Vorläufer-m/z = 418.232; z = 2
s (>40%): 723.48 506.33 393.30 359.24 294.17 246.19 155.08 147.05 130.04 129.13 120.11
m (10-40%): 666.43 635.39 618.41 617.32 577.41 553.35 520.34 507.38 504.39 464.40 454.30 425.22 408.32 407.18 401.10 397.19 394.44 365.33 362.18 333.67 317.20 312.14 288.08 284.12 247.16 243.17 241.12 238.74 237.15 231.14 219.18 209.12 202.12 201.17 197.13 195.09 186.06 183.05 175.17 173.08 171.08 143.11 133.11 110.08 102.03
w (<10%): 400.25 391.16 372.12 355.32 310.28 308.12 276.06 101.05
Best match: EAEIFVK (confidence 99%)
Modified residues: none | Elemental formula: C39H62N8O12 | Calculated mass: 834.4487 Da | Bonds covered: 5 of 6 | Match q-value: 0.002 | Source protein: Extracellular solute-binding protein family 1 (Ccel_0145, B8I4H9) | Position in protein: 485-491 | Taxon: Ruminiclostridium cellulolyticum | Neutral mass: 834.449 Da
Assigned peaks: a1 102.03, imm. F 120.11, y1-H2O 129.13, y1 147.05, a2 173.08, b2-H2O 183.05, b2 201.17, y2 246.19, b3-H2O 312.14, y3 393.30, y3 M+1 394.44, b4-H2O 425.22, y4 506.33, y4 M+1 507.38, y5 635.39

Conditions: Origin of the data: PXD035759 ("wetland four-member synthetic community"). Conditions of this sample: organism: Ruminiclostridium cellulolyticum + Desulfovibrio vulgaris + Methanospirillum hungatei + Methanosaeta concilii; strain: H10 + Hildenborough + JF-1 + GP6; material: cells (quad-culture cell pellet); medium: modified VM medium with 10 g/L cellulose. The proteins underwent trypsin digestion. For these measurements the instrument was LTQ Orbitrap Elite and fragmentation was done by HCD. Fragments were measured at unit resolution, so match them within 0.5 m/z.